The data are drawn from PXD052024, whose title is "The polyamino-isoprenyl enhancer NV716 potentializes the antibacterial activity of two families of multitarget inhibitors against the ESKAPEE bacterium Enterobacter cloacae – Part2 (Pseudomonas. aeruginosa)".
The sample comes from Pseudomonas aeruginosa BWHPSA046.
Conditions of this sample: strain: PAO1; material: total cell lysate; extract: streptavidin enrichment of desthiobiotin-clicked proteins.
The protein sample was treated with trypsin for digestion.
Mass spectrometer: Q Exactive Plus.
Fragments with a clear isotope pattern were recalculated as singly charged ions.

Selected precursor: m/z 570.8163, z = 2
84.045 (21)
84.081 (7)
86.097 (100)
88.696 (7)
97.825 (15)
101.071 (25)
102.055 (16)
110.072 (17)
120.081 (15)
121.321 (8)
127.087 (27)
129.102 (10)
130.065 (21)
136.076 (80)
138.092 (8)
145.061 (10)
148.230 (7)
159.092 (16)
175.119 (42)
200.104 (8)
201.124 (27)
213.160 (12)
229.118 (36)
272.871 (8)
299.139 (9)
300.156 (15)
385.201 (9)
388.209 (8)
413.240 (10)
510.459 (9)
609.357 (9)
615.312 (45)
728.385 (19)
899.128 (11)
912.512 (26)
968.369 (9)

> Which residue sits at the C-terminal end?
Arginine, R.

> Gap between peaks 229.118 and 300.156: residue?
Spacing 71.038 -> alanine (A), residue mass 71.037.

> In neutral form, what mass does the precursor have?
1139.618 Da, found by subtracting 1.00728 from the m/z and multiplying the difference by 2.

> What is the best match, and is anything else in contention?
VEALLPDEVR
Conf.: 99%
Alternatives: none in contention

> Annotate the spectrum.
84.045 -> imm. E-H2O, 86.097 -> imm. L/I, 102.055 -> imm. E, 175.119 -> y1, 201.124 -> a2, 229.118 -> b2, 300.156 -> b3, 413.240 -> b4, 615.312 -> y5, 728.385 -> y6, 912.512 -> y8

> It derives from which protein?
Chemotaxis protein CheW (CAZ10_17205, A0A2C9WXF7), residues 149 to 158 (other genes whose proteins hold it: 5).

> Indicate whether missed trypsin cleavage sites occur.
Count: 0.